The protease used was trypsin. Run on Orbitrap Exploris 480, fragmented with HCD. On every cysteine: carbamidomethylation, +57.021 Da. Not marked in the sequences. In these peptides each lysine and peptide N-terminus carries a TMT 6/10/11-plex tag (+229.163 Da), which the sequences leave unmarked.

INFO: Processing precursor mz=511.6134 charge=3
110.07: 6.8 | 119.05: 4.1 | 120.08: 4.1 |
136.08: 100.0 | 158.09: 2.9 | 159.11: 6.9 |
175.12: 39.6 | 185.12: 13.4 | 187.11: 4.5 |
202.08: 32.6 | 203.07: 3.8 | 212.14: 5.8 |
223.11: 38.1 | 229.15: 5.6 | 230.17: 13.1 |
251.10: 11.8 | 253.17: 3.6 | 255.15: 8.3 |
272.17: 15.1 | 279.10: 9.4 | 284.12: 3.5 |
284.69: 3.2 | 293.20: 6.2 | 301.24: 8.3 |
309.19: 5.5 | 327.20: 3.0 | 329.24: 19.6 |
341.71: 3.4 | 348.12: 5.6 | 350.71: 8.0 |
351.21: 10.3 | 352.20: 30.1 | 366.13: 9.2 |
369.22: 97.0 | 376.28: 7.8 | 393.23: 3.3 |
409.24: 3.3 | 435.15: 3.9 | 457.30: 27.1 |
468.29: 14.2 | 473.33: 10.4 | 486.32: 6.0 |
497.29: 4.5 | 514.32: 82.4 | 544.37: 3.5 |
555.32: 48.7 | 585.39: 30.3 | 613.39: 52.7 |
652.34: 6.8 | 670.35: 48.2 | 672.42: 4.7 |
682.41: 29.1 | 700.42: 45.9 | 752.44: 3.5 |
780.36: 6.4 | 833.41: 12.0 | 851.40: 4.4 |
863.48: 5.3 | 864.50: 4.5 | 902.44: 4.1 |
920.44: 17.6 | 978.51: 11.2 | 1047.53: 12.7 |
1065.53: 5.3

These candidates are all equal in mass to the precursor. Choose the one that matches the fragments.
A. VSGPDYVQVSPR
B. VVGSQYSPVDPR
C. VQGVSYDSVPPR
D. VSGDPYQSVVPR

Option C. Tally of matched b and y ions: 3 for A, 7 for B, 17 for C and 3 for D.

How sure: 99%
Peaks accounted for:
Imm-Y	136.08
y1-NH3	158.09
int(VS-CO)	159.11
y1	175.12
y3++	185.12
int(VS)	187.11
int(DS)	203.07
int(SY-CO)	223.11
tag ion	230.17
int(SY)	251.10
y2-NH3	255.15
y2	272.17
int(YD)	279.10
a1	301.24
b1	329.24
int(SYD-H2O)	348.12
y3-H2O	351.21
y3-NH3	352.20
int(SYD)	366.13
y3	369.22
b2	457.30
y4	468.29
a3	486.32
b3-NH3	497.29
b3	514.32
y5	555.32
a4	585.39
b4	613.39
y6-H2O	652.34
y6	670.35
a5	672.42
b5-H2O	682.41
b5	700.42
y7	833.41
b6	863.48
y8-H2O	902.44
y8	920.44
b7	978.51
b8-H2O	1047.53
b8	1065.53